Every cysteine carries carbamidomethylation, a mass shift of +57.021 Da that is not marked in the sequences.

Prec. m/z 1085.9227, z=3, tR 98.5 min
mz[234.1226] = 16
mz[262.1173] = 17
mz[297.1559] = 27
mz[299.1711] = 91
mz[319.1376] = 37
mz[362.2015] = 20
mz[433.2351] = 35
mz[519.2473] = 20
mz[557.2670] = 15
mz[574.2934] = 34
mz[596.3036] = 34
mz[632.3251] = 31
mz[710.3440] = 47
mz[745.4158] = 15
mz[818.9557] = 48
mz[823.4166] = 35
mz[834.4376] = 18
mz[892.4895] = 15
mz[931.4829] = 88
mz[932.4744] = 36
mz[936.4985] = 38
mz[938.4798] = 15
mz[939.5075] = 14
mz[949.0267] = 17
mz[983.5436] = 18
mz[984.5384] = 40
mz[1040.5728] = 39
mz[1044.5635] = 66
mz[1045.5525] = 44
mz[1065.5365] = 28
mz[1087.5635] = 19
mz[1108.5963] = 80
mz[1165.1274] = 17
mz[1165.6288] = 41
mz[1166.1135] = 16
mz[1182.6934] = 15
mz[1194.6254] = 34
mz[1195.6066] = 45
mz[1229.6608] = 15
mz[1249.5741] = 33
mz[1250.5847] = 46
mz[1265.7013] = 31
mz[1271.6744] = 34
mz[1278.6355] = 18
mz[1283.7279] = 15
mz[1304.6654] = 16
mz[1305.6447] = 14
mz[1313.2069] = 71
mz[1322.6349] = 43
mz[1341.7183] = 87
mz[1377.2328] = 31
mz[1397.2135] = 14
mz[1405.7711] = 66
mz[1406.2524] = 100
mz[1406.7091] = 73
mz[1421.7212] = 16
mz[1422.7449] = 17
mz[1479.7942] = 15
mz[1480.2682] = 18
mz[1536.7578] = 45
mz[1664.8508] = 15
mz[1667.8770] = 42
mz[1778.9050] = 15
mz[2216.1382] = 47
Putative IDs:
1) AINFGAGPAQLPLEVLKDVQEELLNYANTK (probable, 90%)
Modified residues: none; Monoisotopic mass: 3254.7187 Da; Explained intensity: 52%; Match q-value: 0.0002; From protein: phosphoserine transaminase (100116064, A0A7M7LLB6); Precursor neutral mass: 3254.746 Da; Order taken from the database: A1-N3, P8-Q10, P12-L16, Q20-E21, N28-K30
Fragment ions: NF-28 internal = 234.1226 | NF internal = 262.1173 | PAQ internal = 297.1559 | b3 = 299.1711 | NFG internal = 319.1376 | y3 = 362.2015 | y4 = 433.2351 | b6-17 = 557.2670 | b6 = 574.2934 | y5 = 596.3036 | y6 = 710.3440 | y7 = 823.4166 | y8 = 936.4985 | b11 = 1040.5728 | y9 = 1065.5365 | b21-17^2 = 1087.5635 | y19^2 = 1108.5963 | y20^2 = 1165.1274 | y20^2 13C = 1165.6288 | y11-18 = 1304.6654 | y11-17 = 1305.6447 | y23^2 = 1313.2069 | y11 = 1322.6349 | y24^2 = 1341.7183 | y25^2 = 1377.2328 | y26-17^2 = 1397.2135 | y26^2 = 1405.7711 | y12 = 1421.7212 | y13 = 1536.7578 | y14 = 1664.8508 | y19 = 2216.1382

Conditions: The sample derives from Nasonia vitripennis. Cleaved with trypsin. Source instrument: Q Exactive HF.